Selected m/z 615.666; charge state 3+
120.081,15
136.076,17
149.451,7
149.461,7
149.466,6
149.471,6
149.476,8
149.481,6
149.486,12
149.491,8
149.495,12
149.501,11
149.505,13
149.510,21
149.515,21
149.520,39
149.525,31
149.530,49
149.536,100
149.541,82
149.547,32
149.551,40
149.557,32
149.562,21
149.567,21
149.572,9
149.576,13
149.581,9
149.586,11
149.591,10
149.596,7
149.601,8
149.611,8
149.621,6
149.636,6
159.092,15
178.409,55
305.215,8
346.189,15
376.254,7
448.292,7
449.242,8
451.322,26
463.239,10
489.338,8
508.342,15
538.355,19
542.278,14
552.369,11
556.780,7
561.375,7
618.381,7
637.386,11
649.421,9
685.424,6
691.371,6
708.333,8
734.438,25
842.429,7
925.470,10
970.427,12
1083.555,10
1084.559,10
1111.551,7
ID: (tmtpro)-RDDAYWPEGK(tmtpro) (strong, 90%)
Cleavages seen: 6 of 9; From protein: Scaffold attachment factor B2 (SAFB2, Q14151); Residues: 737-746; Order not shown by the fragments: R1-D3, A4-Y5
Assignments:
451.322 y1
508.342 y2
637.386 y3
734.438 y4
691.371 b3
346.189 b3++
925.470 b5
463.239 b5++
1111.551 b6
1083.555 a6
136.076 immonium Y
159.092 immonium W
305.215 cleaved tag
1084.559 a6 isotope

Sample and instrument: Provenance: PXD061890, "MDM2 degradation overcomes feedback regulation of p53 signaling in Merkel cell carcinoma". The material is from Homo sapiens. The digestion used trypsin. MS2 spectra: HCD, acquired on Orbitrap Fusion Lumos.